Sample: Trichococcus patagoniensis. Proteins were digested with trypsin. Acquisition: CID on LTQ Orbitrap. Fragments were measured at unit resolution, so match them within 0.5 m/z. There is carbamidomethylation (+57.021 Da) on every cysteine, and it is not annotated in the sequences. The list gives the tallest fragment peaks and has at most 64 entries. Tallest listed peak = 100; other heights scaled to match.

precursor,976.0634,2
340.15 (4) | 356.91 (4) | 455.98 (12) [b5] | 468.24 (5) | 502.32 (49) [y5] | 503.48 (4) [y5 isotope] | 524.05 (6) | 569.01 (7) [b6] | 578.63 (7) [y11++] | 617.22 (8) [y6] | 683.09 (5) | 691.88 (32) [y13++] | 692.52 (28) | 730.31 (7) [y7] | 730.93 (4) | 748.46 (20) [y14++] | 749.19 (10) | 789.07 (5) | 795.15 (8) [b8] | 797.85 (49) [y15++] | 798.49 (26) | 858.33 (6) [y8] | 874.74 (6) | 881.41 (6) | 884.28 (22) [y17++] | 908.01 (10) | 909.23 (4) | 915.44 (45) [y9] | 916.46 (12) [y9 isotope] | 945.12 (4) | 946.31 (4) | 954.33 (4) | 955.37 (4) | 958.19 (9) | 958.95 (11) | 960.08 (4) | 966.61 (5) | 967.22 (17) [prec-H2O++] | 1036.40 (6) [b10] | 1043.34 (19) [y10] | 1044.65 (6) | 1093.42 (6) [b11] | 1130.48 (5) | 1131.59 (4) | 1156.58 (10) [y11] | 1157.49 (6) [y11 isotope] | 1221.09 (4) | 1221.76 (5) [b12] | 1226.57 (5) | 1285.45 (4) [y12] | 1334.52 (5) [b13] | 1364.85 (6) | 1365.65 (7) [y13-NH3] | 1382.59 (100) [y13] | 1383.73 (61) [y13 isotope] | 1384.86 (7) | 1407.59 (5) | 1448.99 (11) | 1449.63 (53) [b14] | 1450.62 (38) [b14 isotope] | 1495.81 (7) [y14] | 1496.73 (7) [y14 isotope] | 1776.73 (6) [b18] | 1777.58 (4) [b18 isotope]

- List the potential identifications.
  AIGDVLPELKGKLDGAAQR - confident

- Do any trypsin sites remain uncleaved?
  2 (after K10 and K12).

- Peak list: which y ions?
  y5, y6, y7, y8, y9, y10, y11, y12, y13, y14, y15 and y17.